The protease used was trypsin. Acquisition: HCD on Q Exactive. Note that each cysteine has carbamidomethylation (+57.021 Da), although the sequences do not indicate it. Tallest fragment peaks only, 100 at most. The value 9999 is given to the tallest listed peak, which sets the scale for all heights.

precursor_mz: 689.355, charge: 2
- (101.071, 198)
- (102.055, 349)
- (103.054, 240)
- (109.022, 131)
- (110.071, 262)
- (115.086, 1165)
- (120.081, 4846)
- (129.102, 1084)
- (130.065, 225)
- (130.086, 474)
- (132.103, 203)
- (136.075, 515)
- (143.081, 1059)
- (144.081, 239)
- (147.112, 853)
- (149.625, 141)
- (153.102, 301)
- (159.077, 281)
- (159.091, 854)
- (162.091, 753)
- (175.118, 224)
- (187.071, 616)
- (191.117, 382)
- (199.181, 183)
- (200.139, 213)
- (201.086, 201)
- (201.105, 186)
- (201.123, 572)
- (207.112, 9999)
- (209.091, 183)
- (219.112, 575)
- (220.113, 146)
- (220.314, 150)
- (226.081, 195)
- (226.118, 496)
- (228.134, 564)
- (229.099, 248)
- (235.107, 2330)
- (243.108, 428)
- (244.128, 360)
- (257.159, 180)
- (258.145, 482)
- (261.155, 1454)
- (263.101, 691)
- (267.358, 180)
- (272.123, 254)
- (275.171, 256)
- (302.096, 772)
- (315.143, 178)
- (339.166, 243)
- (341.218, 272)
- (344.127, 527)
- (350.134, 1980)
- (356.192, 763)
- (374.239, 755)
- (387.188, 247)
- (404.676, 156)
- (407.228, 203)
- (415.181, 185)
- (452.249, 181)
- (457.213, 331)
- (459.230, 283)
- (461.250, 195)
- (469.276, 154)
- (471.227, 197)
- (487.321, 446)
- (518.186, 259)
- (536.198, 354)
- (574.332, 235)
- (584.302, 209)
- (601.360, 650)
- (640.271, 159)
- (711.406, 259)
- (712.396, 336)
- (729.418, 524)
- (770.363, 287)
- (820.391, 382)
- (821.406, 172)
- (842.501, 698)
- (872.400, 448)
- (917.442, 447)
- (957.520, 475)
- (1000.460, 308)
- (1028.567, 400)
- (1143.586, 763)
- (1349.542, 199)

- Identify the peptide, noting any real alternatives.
  SFDADIQNLLNK [99%]

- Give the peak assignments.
  101.07 is Imm-Q, 120.08 is Imm-F, 129.10 is y1-H2O, 130.09 is y1-NH3, 147.11 is y1, 159.08 is internal DA-CO, 187.07 is internal DA, 200.14 is internal NL-CO, 207.11 is a2, 228.13 is internal NL, 235.11 is b2, 243.11 is internal QN, 244.13 is y2-NH3, 261.16 is y2, 263.10 is internal FD, 302.10 is internal DAD, 341.22 is internal NLL, 350.13 is b3, 356.19 is internal IQN, 374.24 is y3, 415.18 is internal DADI, 469.28 is internal IQNL, 487.32 is y4, 518.19 is b5-H2O, 536.20 is b5, 601.36 is y5, 712.40 is y6-NH3, 729.42 is y6, 842.50 is y7, 957.52 is y8, 1028.57 is y9, 1143.59 is y10

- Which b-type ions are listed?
  b2, b3 and b5.